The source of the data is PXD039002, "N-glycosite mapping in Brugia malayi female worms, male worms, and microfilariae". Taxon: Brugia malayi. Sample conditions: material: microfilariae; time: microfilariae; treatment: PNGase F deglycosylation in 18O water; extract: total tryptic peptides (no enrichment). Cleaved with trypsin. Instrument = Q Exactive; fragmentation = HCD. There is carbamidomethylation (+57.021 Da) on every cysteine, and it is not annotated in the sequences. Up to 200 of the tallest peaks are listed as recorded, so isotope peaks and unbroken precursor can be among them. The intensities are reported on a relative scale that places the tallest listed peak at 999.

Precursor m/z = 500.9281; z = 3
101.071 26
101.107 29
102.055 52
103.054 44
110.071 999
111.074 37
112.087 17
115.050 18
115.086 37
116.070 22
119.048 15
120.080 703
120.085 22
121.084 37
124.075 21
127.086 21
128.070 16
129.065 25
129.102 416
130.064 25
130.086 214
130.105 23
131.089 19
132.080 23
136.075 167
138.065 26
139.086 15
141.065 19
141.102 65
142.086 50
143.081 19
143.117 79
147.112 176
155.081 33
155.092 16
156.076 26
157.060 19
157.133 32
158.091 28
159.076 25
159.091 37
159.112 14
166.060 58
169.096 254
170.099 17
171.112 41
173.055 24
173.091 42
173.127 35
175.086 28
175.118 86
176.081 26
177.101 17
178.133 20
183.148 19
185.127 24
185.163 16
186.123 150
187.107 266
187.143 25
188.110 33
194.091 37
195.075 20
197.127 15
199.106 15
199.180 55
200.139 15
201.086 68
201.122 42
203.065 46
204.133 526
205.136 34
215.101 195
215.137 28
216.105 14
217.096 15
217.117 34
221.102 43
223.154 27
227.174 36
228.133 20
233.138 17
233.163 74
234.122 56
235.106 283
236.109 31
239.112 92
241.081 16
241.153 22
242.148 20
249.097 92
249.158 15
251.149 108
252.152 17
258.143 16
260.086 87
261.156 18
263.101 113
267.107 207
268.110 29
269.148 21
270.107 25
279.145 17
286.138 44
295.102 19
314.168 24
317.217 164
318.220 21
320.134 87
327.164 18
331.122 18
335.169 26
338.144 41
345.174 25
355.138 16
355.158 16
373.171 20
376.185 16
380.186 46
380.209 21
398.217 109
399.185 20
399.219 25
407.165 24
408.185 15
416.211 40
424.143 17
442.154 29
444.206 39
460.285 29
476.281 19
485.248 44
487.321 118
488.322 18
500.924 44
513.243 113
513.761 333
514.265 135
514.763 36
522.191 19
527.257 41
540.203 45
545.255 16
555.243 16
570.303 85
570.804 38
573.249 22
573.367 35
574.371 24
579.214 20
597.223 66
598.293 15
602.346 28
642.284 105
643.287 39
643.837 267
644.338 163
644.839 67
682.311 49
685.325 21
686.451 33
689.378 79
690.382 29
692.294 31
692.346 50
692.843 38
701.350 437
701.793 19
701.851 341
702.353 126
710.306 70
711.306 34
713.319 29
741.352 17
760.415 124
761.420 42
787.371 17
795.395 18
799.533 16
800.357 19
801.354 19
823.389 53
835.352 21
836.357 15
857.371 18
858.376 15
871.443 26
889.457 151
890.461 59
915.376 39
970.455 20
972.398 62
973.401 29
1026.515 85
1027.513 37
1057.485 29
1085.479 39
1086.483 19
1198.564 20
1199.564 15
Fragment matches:
  147.112 y1 +K
  204.133 y2 +G
  317.217 y3 +I
  159.112 y3^2
  487.321 y5 +GL
  602.346 y6 +D
  689.378 y7 +S
  760.415 y8 +A
  889.457 y9 +E
  1026.515 y10 +H
  513.761 y10^2
  570.303 y11^2 +I
  643.837 y12^2 +F
  701.350 y13^2 +D
  215.101 b2 +VD
  741.352 b6
  129.102 y1-H2O
  130.086 y1-NH3
  186.123 y2-H2O
  871.443 y9-H2O
  692.346 y13-H2O^2
  187.107 a2
  500.924 precursor^3
  141.065 internal-AS-H2O
  143.117 internal-GL-CO
  159.076 internal-AS
  171.112 internal-GL
  173.055 internal-DG
  173.091 internal-EA-CO
  199.180 internal-LI-CO
  201.086 internal-EA
  203.065 internal-SD
  223.154 internal-IH-CO
  227.174 internal-LI
  233.163 internal-FI-CO
  235.106 internal-DF-CO
  239.112 internal-HE-CO
  249.097 internal-HE-H2O
  251.149 internal-IH
  260.086 internal-SDG
  261.156 internal-FI
  263.101 internal-DF
  267.107 internal-HE
  286.138 internal-DGL
  320.134 internal-HEA-H2O
  331.122 internal-ASDG
  338.144 internal-HEA
  373.171 internal-SDGL
  376.185 internal-DFI
  398.217 internal-FIH
  399.219 internal-DGLI
  513.243 internal-DFIH
  527.257 internal-FIHE
  101.107 imm(K)
  102.055 imm(E)
  110.071 imm(H)
  120.080 imm(F)
  111.074 imm(H) 13C
  121.084 imm(F) 13C
  130.105 y1-H2O 13C
  131.089 y1-NH3 13C
  188.110 a2 13C
  205.136 y2 13C
  216.105 b2 13C
  236.109 internal-DF-CO 13C
  252.152 internal-IH 13C
  268.110 internal-HE 13C
  318.220 y3 13C
  488.322 y5 13C
  514.265 y10^2 13C
  514.763 y10^2 13C2
  570.804 y11^2 13C
  644.338 y12^2 13C
  644.839 y12^2 13C2
  690.382 y7 13C
  692.843 y13-H2O^2 13C
  701.851 y13^2 13C
  702.353 y13^2 13C2
  761.420 y8 13C
  890.461 y9 13C
  1027.513 y10 13C
Proposed peptide: VDFIHEASDGLIGK
Assignment confidence: 99%
Molecular formula: C67H105N17O22
Monoisotopic mass: 1499.7620 Da
Precursor mass error: +0.3 ppm
Share of listed intensity explained: 71%
Source protein: U4/U6 small nuclear ribonucleoprotein Prp31 (bma-prp-31, A0A0K0IZP0)
Residues: 301-314
Organism: Brugia malayi
Order not shown by the fragments: G10-L11